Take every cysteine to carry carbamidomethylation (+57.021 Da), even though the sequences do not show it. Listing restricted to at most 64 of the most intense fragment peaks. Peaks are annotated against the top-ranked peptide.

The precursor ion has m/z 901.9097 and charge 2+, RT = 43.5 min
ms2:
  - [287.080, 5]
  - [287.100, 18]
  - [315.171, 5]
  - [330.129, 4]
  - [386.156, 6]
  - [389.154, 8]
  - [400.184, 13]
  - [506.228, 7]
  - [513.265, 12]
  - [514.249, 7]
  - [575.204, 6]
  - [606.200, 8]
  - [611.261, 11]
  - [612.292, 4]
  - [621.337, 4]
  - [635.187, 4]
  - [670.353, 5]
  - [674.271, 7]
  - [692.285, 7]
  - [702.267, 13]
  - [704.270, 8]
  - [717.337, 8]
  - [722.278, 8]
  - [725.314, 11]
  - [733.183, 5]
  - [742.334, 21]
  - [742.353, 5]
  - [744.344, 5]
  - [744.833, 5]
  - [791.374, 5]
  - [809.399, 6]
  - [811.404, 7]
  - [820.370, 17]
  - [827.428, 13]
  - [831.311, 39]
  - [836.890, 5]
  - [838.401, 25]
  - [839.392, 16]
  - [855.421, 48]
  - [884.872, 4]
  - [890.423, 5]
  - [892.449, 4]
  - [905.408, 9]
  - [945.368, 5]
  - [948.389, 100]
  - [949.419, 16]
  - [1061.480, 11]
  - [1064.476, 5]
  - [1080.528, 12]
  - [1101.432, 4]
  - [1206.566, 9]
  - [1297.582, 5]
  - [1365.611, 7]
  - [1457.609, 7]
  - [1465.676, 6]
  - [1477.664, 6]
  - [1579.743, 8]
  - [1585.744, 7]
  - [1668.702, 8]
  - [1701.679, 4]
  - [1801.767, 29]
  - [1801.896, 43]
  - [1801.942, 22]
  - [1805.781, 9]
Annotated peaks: y4 506.228, y8 948.389, y9 +L 1061.480, b3 +NDG 287.100, b4 +L 400.184, b5 +I 513.265, b7 +DN 742.334, b8 +L 855.421, b10 +PQ 1080.528, b12 +GC 1297.582, b13 +C 1457.609, b6-NH3 611.261, b7-NH3 725.314, b8-NH3 838.401, b15-NH3 1668.702, a8 827.428, int(PQGCCV) 702.267
Matches:
- NDGLIDNLPQGCCVEV (0.99)
Modifications: only the fixed ones | Molecular formula: C73H119N21O28S2 | Monoisotopic mass: 1801.7975 Da | Precursor mass error: +4.1 ppm | Source protein: Alpha-galactosidase (melA, P06720) | Residues: 349-364 | Organism: Escherichia coli | Neutral mass: 1801.805 Da | Order not fixed by the main ion series: N1-G3, D6-N7, P9-Q10, G11-C12, V14-V16

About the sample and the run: The study covers Saccharomyces cerevisiae and Escherichia coli str. K-12 substr. W3110. Experimental condition: extract: newly synthesised protein eluate (amino acid-blocked streptavidin beads). Digestion of the proteins employed trypsin. The instrument in this experiment was Bruker Daltonics timsTOF series.